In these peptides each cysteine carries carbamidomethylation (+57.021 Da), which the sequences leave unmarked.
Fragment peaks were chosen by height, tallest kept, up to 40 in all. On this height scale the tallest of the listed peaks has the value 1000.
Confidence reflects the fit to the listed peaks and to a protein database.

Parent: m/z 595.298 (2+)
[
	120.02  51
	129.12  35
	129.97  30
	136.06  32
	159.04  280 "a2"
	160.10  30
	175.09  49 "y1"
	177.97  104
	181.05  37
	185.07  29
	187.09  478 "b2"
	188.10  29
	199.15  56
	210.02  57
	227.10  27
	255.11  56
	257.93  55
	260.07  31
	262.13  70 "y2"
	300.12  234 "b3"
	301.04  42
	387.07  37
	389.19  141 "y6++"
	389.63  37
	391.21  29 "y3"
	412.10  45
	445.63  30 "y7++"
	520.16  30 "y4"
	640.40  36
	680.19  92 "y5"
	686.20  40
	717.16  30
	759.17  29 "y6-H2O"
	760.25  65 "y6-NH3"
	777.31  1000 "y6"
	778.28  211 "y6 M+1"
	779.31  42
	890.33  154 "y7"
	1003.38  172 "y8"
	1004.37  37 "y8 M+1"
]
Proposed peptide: SVLLPCEESR (0.99)
Molecular formula: C49H84N14O18S
Bond coverage: 8 of 9
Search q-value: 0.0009
Termini: one end was not made by the enzyme

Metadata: Digestion enzyme: trypsin. Fragmentation = HCD. MS2 resolution: low (0.5 m/z tolerance).